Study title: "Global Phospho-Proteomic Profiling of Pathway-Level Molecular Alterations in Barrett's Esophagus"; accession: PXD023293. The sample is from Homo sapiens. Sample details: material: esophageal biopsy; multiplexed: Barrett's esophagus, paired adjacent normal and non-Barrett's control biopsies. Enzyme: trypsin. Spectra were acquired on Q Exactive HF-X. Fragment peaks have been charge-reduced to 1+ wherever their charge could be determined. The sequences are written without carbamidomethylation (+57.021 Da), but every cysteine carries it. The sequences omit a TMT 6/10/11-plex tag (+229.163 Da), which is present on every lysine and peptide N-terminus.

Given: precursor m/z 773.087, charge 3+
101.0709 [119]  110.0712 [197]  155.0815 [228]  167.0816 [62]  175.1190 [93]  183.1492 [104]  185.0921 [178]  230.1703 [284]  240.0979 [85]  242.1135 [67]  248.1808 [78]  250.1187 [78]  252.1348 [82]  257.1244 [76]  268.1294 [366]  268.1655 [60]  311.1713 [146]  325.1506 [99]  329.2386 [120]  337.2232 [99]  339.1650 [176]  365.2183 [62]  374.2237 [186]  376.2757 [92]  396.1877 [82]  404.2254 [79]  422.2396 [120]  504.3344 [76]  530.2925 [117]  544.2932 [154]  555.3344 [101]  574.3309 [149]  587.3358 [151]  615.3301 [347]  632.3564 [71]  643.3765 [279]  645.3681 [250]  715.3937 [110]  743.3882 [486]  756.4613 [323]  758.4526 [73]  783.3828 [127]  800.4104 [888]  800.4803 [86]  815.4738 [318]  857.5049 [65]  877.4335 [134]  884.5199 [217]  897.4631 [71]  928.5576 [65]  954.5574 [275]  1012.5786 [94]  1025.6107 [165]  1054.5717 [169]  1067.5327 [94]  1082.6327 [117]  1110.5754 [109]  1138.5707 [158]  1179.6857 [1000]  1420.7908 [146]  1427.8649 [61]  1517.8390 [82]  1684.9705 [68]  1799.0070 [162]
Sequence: GSP[Oxidation]GAQGPP[Oxidation]GAPGPLGIAGITGAR (confidence 75%)
Neutral mass: 2316.239 Da
Explained peaks:
101.0709,imm Q
155.0815,internal GP
175.1190,y1
230.1703,intact tag
242.1135,internal P[Oxidation]GA
252.1348,internal PGP
257.1244,internal GAQ
268.1294,internal GPP[Oxidation]
268.1655,internal GPL
325.1506,internal GPP[Oxidation]G
339.1650,internal PP[Oxidation]GA
365.2183,internal PGPL
374.2237,b2
396.1877,internal QGPP[Oxidation]
404.2254,y4
422.2396,internal PGPLG
544.2932,b4
574.3309,y6
587.3358,a5
615.3301,b5
645.3681,y7
715.3937,a6
743.3882,b6
758.4526,y8
783.3828,b7-NH3
800.4104,b7
815.4738,y9
897.4631,b8
928.5576,y10
1025.6107,y11
1067.5327,b10
1082.6327,y12
1110.5754,a11
1138.5707,b11
1179.6857,y13
1420.7908,y16
1517.8390,y17